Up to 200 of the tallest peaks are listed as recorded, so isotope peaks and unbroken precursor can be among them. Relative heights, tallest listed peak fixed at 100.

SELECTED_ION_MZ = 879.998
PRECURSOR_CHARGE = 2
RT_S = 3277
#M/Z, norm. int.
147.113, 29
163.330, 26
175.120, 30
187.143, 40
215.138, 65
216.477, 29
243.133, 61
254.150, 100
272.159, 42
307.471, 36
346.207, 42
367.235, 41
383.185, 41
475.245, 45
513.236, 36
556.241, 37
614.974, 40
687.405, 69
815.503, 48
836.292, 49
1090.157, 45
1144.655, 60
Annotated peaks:
ion	m/z
y1 +K	147.113
y4 +AGA	346.207
y5 +E	475.245
y7 +LV	687.405
y8 +K	815.503
y11 +TDL	1144.655
b3 +GTI	272.159
b3-H2O	254.150
internal-TI-CO	187.143
internal-TI	215.138
internal-IE	243.133
What it could be:
- GTIEITTDLKLVEAGAK	0.90
Share of listed intensity explained: 59% | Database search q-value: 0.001 | From protein: 60S acidic ribosomal protein P0 (MMYC01_207371, A0A175VXJ7) | Precursor neutral mass: 1757.981 Da

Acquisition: The origin of the sample is Madurella mycetomatis. Experimental condition: strain: MM55; material: mycelia; treatment: iron limitation; time: 7 days; medium: iron-deplete yeast nitrogen base with glucose and glutamine, pH 6.5; extract: SDS lysate, FASP tryptic digest. The digest was prepared with trypsin. Precursors were fragmented using HCD; instrument: Q Exactive.